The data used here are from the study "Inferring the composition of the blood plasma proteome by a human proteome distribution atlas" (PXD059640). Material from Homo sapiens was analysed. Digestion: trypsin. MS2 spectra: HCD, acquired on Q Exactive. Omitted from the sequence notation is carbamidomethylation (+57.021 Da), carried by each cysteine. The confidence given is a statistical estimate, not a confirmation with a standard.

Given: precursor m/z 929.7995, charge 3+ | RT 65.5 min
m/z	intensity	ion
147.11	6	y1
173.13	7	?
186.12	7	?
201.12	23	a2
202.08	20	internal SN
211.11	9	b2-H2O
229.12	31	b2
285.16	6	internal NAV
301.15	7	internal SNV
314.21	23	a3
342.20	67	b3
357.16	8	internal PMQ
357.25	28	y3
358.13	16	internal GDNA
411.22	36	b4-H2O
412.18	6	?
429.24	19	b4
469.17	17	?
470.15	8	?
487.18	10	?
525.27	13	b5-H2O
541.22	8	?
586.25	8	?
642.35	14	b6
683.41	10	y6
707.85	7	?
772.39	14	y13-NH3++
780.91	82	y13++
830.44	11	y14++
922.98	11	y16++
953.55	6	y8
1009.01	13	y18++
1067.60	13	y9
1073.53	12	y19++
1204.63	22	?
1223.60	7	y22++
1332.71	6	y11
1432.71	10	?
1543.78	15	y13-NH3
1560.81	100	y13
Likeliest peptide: (+27.99)-SLLSNVEGDNAVPMQHNNRPTQPLK (confidence 90%)
Modified residues: formylation on the N-terminus; Elemental formula: C117H191N37O40S; Calculated mass: 2786.3770 Da; Explained intensity: 85%; Backbone bonds with an ion: 14 of 24; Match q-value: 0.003; From protein: Carbonic anhydrase 1 (CA1, P00915); Observed mass: 2786.377 Da